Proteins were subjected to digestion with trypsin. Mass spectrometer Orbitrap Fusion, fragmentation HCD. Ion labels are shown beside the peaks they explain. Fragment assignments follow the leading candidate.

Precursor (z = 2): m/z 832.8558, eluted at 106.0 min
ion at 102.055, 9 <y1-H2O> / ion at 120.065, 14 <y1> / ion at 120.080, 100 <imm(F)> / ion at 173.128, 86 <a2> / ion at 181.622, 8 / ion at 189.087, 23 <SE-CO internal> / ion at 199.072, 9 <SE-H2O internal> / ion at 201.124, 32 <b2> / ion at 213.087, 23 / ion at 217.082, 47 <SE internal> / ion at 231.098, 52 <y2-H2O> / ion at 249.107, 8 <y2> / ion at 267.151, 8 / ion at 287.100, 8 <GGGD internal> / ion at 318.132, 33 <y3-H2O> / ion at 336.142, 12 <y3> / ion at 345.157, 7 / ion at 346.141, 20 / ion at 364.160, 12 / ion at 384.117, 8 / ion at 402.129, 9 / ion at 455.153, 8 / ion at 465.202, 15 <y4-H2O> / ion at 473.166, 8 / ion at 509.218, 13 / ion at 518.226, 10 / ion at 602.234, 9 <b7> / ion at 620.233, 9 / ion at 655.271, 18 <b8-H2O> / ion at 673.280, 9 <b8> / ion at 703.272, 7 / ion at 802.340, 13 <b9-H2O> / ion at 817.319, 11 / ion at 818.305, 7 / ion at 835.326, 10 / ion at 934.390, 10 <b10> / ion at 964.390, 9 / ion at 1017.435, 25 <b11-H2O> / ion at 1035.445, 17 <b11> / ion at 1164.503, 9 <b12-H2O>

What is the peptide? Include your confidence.
TVGGGDDAFNTFFSET (confidence 99%)